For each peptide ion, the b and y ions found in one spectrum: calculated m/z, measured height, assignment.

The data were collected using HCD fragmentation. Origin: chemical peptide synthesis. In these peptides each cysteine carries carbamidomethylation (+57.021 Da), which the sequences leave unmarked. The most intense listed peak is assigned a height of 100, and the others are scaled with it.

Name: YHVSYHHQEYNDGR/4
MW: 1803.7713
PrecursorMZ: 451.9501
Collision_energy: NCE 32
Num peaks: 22
174.087 7 y3^2+
175.119 56 y1
232.140 100 y2
301.130 90 b2
312.640 9 y5^2+
347.167 39 y3
394.180 3 b6^2+
394.509 19 b9^3+
400.198 29 b3
461.210 62 y4
462.709 9 b7^2+
469.201 11 y11^3+
502.224 9 y12^3+
509.720 36 y8^2+
526.738 51 b8^2+
591.260 46 b9^2+
650.293 9 b5
659.782 9 y10^2+
703.298 4 y11^2+
787.352 17 b6
881.375 4 y7
924.411 4 b7

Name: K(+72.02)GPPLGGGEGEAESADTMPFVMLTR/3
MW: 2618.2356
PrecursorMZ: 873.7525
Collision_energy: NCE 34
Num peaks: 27
175.119 20 y1
258.145 8 b2
276.167 5 y2
355.198 8 b3
389.251 7 y3
432.244 8 y7^2+
452.250 3 b4
461.735 3 b10^2+
520.291 11 y4
561.775 4 b12^2+
565.334 25 b5
619.360 11 y5
622.356 6 b6
679.377 7 b7
736.399 5 b8
766.428 11 y6
863.481 100 y7
922.463 6 b10
994.521 15 y8
1051.505 19 b11
1095.569 17 y9
1122.543 8 b12
1210.596 21 y10
1251.585 7 b13
1281.633 9 y11
1368.665 8 y12
1497.708 3 y13

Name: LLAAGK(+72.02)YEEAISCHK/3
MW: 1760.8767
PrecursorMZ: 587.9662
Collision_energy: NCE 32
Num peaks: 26
147.113 34 y1
222.605 1 y3^2+
227.175 100 b2
313.697 1 b6^2+
322.663 8 y5^2+
369.250 4 b4
426.271 6 b5
444.202 6 y3
459.750 3 b8^2+
524.271 6 b9^2+
559.790 2 b10^2+
616.332 4 b11^2+
626.387 7 b6
668.814 9 y10^2+
697.324 15 y11^2+
732.843 6 y12^2+
739.863 5 b13^2+
768.362 1 y13^2+
824.904 4 y14^2+
844.398 6 y7
918.493 1 b8
973.441 2 y8
1047.536 2 b9
1118.573 1 b10
1136.504 1 y9
1393.642 3 y11

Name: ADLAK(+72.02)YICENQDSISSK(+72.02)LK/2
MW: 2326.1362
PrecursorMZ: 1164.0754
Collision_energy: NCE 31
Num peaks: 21
147.113 14 y1
187.071 4 b2
260.197 53 y2
300.155 100 b3
371.193 76 b4
460.313 8 y3
547.345 23 y4
571.309 35 b5
634.377 69 y5
734.372 33 b6
740.851 14 y12^2+
747.461 38 y6
834.493 5 y7
847.456 5 b7
890.907 7 b15^2+
1071.043 7 y17^2+
1077.579 2 y9
1091.023 9 b18^2+
1250.572 22 b10
1320.664 28 y11
1580.690 3 b13

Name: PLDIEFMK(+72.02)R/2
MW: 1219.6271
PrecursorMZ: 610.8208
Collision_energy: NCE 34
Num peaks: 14
175.119 13 y1
211.144 18 b2
326.171 50 b3
327.176 6 y4^2+
375.235 4 y2
439.255 3 b4
506.276 8 y3
568.298 1 b5
653.344 30 y4
715.366 1 b6
782.387 45 y5
895.471 40 y6
1010.498 100 y7
1123.582 43 y8

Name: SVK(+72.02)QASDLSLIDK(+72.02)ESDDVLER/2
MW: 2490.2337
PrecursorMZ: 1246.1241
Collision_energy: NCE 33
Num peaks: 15
175.119 18 y1
387.224 43 b3
417.246 26 y3
516.314 37 y4
586.320 15 b5
631.341 35 y5
833.400 43 y7
962.443 29 y8
1162.559 62 y9
1277.586 100 y10
1390.670 52 y11
1503.754 32 y12
1590.786 49 y13
1905.929 32 y16
1976.966 23 y17

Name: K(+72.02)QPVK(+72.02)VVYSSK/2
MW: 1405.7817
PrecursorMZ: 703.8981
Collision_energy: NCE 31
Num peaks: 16
147.113 37 y1
234.145 7 y2
321.177 22 y3
329.182 93 b2
484.240 38 y4
525.303 4 b4
539.811 36 y9^2+
583.309 18 y5
682.377 35 y6
725.419 2 b5
824.488 4 b6
882.493 7 y7
923.556 3 b7
981.562 7 y8
1078.614 100 y9
1086.619 2 b8

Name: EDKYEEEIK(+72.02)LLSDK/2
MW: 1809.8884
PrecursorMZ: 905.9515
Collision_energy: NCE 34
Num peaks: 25
147.113 37 y1
245.077 4 b2
262.140 35 y2
349.172 100 y3
373.172 12 b3
462.256 66 y4
536.235 40 b4
575.340 53 y5
618.785 3 b9^2+
665.278 15 b5
775.385 3 b12^2+
775.456 50 y6
783.917 20 y12^2+
794.320 7 b6
841.430 3 y13^2+
888.540 28 y7
923.363 7 b7
1017.583 33 y8
1036.447 13 b8
1146.625 51 y9
1236.563 12 b9
1275.668 76 y10
1349.647 10 b10
1438.731 58 y11
1566.826 3 y12

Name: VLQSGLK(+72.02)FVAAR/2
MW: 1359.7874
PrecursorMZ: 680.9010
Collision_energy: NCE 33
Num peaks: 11
175.119 46 y1
213.160 22 b2
246.156 11 y2
317.193 10 y3
341.218 6 b3
416.262 13 y4
563.330 26 y5
763.446 25 y6
933.552 45 y8
1020.584 100 y9
1148.642 46 y10

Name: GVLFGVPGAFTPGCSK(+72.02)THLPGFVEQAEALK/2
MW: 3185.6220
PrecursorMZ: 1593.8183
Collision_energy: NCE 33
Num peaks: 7
157.097 21 b2
270.181 45 b3
474.271 44 b5
659.372 27 y6
1071.038 32 y19^2+
1188.626 100 y11
1301.710 26 y12

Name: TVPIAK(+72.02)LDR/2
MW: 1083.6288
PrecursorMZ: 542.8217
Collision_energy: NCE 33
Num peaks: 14
175.119 28 y1
201.123 13 b2
290.146 4 y2
298.176 2 b3
302.177 3 y4^2+
337.695 2 y5^2+
394.237 2 y6^2+
403.230 7 y3
442.764 75 y7^2+
482.297 4 b5
603.346 13 y4
674.383 100 y5
787.467 33 y6
884.520 86 y7

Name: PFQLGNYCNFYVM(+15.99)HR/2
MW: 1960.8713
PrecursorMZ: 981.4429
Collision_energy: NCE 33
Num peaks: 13
175.119 41 y1
245.128 61 b2
312.178 21 y2
373.187 100 b3
459.213 17 y3
486.271 13 b4
543.293 6 b5
558.282 6 y4
657.336 21 b6
721.345 17 y5
868.413 8 y6
982.456 11 y7
1476.615 7 y11

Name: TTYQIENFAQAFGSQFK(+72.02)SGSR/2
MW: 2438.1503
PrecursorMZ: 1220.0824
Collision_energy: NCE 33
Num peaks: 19
175.119 34 y1
319.172 21 y3
406.204 43 y4
494.225 34 b4
606.321 22 y5
607.309 22 b5
753.389 31 y6
881.448 16 y7
968.480 18 y8
997.463 13 b8
1025.501 100 y9
1172.569 96 y10
1243.607 93 y11
1371.665 65 y12
1442.702 100 y13
1589.771 43 y14
1703.814 45 y15
1832.856 32 y16
1833.844 20 b16